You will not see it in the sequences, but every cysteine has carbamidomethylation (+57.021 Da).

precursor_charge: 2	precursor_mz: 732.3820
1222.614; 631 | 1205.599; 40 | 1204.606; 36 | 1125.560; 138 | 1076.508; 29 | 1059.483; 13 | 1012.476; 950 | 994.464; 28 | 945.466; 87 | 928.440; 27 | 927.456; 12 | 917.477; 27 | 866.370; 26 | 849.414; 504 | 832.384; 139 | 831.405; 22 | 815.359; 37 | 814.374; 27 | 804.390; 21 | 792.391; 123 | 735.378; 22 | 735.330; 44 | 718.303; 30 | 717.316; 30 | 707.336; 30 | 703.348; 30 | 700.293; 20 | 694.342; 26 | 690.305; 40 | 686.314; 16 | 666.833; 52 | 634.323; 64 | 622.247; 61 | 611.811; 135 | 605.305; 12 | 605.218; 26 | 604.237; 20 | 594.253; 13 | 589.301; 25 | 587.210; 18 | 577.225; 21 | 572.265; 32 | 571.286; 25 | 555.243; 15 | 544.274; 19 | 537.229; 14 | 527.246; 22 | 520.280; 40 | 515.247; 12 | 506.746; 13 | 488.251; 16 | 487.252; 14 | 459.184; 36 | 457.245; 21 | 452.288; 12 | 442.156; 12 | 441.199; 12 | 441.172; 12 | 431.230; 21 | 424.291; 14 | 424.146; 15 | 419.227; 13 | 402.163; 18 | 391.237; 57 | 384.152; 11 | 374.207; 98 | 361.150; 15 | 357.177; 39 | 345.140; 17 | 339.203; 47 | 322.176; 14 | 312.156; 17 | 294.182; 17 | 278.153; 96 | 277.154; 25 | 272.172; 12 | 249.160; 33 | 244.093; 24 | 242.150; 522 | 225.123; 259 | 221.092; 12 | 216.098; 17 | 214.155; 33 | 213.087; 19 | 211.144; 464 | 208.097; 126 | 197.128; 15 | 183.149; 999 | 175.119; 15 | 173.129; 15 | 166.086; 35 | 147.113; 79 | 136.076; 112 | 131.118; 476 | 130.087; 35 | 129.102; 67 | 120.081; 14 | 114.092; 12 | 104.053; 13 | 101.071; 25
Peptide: IQPIYGGTNEIMK [0.99]
Molecular formula: C65H106N16O20S | Mass error: +0.3 ppm | Matched intensity: 77% | Backbone bonds with an ion: 10 of 12 | From protein: Long-chain specific acyl-CoA dehydrogenase, mitochondrial (acadl, A0A8C4IX49) | Location: 441-453 | Taxon: Dicentrarchus labrax | Residues the ladder does not order: I1-Q2, G7-T8
Fragment matches: {"183.149": "internal PI-CO", "1012.476": "y9", "1222.614": "y11", "242.150": "b2", "849.414": "y8", "211.144": "internal PI", "225.123": "b2-NH3", "832.384": "y8-NH3", "1125.560": "y10", "611.811": "y11 2+", "792.391": "y7", "136.076": "immonium Y", "374.207": "y3-NH3", "278.153": "y2", "147.113": "y1", "129.102": "y1-H2O", "634.323": "y5", "391.237": "y3", "666.833": "y12-H2O 2+", "339.203": "b3", "520.280": "y4", "357.177": "internal NEI", "1204.606": "y11-H2O", "130.087": "y1-NH3", "214.155": "a2", "249.160": "internal IY-CO", "994.464": "y9-H2O", "277.154": "internal IY", "589.301": "internal PIYGGT", "101.071": "immonium Q", "244.093": "internal NE", "831.405": "y8-H2O", "431.230": "internal PIYG", "402.163": "internal GTNE", "216.098": "internal TN", "345.140": "internal TNE", "488.251": "internal PIYGG", "424.291": "a4", "322.176": "b3-NH3", "506.746": "y9 2+", "104.053": "immonium M", "927.456": "b9-NH3", "452.288": "b4", "221.092": "internal YG"}

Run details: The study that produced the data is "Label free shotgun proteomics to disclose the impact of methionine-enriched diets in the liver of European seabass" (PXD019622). This sample is of Dicentrarchus labrax origin. Sample details: material: liver; time: 85 days of feeding. enzyme=trypsin. MS instrument: Q Exactive.